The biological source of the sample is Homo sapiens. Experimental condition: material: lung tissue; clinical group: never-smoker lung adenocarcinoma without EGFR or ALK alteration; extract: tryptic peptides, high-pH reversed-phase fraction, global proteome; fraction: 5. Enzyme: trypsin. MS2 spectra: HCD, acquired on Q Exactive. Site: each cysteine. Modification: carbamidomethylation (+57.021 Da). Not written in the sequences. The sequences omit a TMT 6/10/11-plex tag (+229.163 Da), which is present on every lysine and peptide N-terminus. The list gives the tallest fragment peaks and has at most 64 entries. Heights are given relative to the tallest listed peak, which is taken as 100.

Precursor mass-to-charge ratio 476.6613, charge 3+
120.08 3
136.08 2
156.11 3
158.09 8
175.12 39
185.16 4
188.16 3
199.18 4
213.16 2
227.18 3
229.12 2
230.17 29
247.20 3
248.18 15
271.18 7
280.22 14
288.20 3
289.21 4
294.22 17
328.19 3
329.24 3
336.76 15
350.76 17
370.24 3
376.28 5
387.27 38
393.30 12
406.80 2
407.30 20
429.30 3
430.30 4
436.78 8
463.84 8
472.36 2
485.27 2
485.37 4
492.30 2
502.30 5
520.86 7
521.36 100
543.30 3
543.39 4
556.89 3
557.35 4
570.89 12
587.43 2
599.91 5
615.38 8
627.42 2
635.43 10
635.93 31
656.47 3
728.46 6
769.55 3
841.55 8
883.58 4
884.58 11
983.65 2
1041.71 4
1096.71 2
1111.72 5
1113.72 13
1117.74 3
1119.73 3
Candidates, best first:
1. KLIIDVIR (high)
PTMs: only the fixed ones | Chemical formula: C61[13C]8H124N14[15N]2O15 | Precursor mass error: -1.4 ppm | Matched intensity: 61% | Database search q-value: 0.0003 | Neutral mass: 1426.962 Da
Peak labels:
120.08 3 ?
136.08 2 ?
156.11 3 ?
158.09 8 y1-NH3
175.12 39 y1
185.16 4 int VI-CO
188.16 3 ?
199.18 4 int LI-CO
213.16 2 int VI
227.18 3 int LI
229.12 2 int ID
230.17 29 intact tag
247.20 3 ?
248.18 15 ?
271.18 7 y2-NH3
280.22 14 ?
288.20 3 y2
289.21 4 ?
294.22 17 b1++
328.19 3 int IDV
329.24 3 ?
336.76 15 ?
350.76 17 b2++
370.24 3 y3-NH3
376.28 5 ?
387.27 38 y3
393.30 12 ?
406.80 2 ?
407.30 20 b3++
429.30 3 ?
430.30 4 ?
436.78 8 ?
463.84 8 b4++
472.36 2 ?
485.27 2 y4-NH3
485.37 4 ?
492.30 2 ?
502.30 5 y4
520.86 7 ?
521.36 100 b5++
543.30 3 ?
543.39 4 ?
556.89 3 ?
557.35 4 ?
570.89 12 b6++
587.43 2 b1
599.91 5 ?
615.38 8 y5
627.42 2 ?
635.43 10 ?
635.93 31 ?
656.47 3 ?
728.46 6 y6
769.55 3 ?
841.55 8 y7
883.58 4 ?
884.58 11 ?
983.65 2 ?
1041.71 4 b5
1096.71 2 ?
1111.72 5 ?
1113.72 13 ?
1117.74 3 ?
1119.73 3 ?